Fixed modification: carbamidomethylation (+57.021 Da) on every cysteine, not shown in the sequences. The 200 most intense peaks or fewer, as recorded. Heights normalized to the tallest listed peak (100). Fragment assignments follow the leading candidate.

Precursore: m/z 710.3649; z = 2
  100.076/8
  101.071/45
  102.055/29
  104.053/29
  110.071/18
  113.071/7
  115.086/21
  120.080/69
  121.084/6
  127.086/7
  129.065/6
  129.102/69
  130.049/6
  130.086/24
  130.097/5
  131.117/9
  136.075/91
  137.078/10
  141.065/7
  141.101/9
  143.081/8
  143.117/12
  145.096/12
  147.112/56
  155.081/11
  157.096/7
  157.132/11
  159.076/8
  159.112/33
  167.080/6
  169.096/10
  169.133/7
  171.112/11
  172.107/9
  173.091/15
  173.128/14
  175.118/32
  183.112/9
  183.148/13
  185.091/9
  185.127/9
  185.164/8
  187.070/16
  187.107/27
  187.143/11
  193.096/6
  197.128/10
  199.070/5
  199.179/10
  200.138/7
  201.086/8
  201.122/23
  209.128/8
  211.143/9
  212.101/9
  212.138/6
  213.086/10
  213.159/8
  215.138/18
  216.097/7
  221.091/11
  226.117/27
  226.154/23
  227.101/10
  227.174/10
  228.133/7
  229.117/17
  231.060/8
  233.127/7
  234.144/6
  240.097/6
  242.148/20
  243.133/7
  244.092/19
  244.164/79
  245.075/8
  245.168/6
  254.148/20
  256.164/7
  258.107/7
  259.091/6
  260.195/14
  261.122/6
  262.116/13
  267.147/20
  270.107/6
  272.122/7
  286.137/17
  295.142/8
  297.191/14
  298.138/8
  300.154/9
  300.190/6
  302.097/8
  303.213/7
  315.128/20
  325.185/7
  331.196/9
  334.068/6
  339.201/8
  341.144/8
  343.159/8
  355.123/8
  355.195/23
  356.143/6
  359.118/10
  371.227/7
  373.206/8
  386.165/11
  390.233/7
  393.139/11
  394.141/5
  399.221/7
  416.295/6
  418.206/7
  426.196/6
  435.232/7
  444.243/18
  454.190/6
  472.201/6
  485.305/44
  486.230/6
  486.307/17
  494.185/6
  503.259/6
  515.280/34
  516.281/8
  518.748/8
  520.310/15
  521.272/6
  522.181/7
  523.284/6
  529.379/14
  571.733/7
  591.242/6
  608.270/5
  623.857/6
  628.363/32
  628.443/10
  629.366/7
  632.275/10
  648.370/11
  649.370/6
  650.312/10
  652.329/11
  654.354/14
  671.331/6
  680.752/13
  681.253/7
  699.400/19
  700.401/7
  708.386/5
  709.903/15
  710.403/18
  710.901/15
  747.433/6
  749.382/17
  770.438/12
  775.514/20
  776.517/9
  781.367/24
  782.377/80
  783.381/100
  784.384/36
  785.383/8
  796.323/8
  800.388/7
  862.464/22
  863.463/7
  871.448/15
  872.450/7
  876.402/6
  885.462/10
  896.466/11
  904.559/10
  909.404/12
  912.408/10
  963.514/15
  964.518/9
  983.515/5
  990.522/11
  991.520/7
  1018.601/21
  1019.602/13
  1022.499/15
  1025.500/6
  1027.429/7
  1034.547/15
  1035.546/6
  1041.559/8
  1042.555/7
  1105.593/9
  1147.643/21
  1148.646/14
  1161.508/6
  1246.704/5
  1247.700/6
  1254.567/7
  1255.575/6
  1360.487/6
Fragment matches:
y1	147.112
y4	390.233
y5	521.272
y6	650.312
y7	749.382
y8	862.464
y9	963.514
y10	1034.547
y11	1105.593
b2	187.070
b3	315.128
b4	386.165
b7	671.331
y1-H2O	129.102
y1-NH3	130.086
y2-H2O	200.138
y2-NH3	201.122
y4-NH3	373.206
y5-H2O	503.259
a2	159.076
Imm-Q	101.071
Imm-E	102.055
Imm-M	104.053
y8 M+1	863.463
y9 M+1	964.518
y10 M+1	1035.546
ID: ADQAATLVEMTAAK
Estimated probability: 0.90
Modified residues: none; Elemental formula: C59H102N16O22S; Monoisotopic mass: 1418.7075 Da; Precursor error: +5.4 ppm; Backbone bonds with an ion: 10 of 13; Organism: Sparus aurata; Observed mass: 1418.715 Da; Residues the ladder does not order: A1-D2, T11-A13
Another precursor seems to contribute: YGGDEIPYSPYR (2+, m/z 708.82): y1 175.118, b2 221.091, b4 393.139, y3 435.232, b5 522.181, y6 782.377

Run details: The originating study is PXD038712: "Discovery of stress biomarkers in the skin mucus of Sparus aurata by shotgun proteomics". Source organism: Sparus aurata. The sample: material: skin mucus; treatment: hypoxia. Digestion was done with trypsin. What were the spectra measured on? Q Exactive.